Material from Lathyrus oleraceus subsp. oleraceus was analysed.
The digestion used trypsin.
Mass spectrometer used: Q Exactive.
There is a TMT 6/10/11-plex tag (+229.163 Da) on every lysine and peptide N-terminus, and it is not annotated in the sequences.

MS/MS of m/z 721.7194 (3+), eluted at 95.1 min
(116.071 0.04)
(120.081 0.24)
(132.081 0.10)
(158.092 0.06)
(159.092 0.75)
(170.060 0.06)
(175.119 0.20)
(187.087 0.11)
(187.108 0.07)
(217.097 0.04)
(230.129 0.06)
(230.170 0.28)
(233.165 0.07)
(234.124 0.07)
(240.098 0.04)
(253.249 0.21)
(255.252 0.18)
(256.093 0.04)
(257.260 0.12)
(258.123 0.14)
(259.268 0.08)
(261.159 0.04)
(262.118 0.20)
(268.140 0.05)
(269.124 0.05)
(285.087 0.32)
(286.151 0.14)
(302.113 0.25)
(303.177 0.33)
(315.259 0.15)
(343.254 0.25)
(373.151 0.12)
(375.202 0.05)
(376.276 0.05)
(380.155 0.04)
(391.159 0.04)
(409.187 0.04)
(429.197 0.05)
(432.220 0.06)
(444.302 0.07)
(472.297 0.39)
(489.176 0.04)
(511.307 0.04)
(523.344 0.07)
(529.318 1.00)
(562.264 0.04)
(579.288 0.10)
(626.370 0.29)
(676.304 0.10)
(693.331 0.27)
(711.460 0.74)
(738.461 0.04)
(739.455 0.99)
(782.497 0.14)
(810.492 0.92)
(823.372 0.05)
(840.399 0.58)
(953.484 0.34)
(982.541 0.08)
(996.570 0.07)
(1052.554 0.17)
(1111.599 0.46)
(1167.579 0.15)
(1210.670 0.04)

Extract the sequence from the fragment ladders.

The precursor, m/z 721.7194 with charge state 3+, has neutral mass 2162.136 Da.

From the C-terminus, the y series, with water plus one proton (19.018) as its origin:
y1 175.119: +156.101 = R
y2 303.177: +128.058 = Q
y3 432.220: +129.043 = E
y4 579.288: +147.068 = F
y5 693.331: +114.043 = N
y6 840.399: +147.068 = F
y7 953.484: +113.085 = L/I
y8 1052.554: +99.070 = V
y9 1167.579: +115.025 = D
The whole peptide (MH+) lies 995.56 above the last y ion, matching a gap, left open

Here is the b series, read from the N-terminus and starting from a proton (1.007):
b1 343.254: +342.247 = L/I with the terminal +229.16
b2 472.297: +129.043 = E
b3 529.318: +57.021 = G
b4 626.370: +97.052 = P
b5 739.455: +113.085 = L/I
b6 810.492: +71.037 = A
b7 996.570: +186.078 = W
b8 1111.599: +115.029 = D
b9 1210.670: +99.071 = V

The peptide LEGPIAWDVLFNFEQR is the match, with a theoretical mass of 2162.136 Da. These steps cannot tell L from I.

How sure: very high, 99%
Identified fragments: 175.12 y1, 303.18 y2, 432.22 y3, 579.29 y4, 693.33 y5, 840.40 y6, 953.48 y7, 1052.55 y8, 1167.58 y9, 343.25 b1, 472.30 b2, 529.32 b3, 626.37 b4, 739.46 b5, 810.49 b6, 996.57 b7, 1111.60 b8, 1210.67 b9, 158.09 y1-17, 286.15 y2-17, 562.26 y4-17, 676.30 y5-17, 823.37 y6-17, 511.31 b3-18, 315.26 a1, 444.30 a2, 711.46 a5, 782.50 a6, 230.13 internal AW-28, 233.17 internal LF-28, 234.12 internal FN-28, 258.12 internal AW, 261.16 internal LF, 262.12 internal FN, 302.11 internal WD, 373.15 internal AWD, 375.20 internal LFN, 391.16 internal NFE, 409.19 internal FNF, 120.08 immonium F, 159.09 immonium W, 230.17 cleaved tag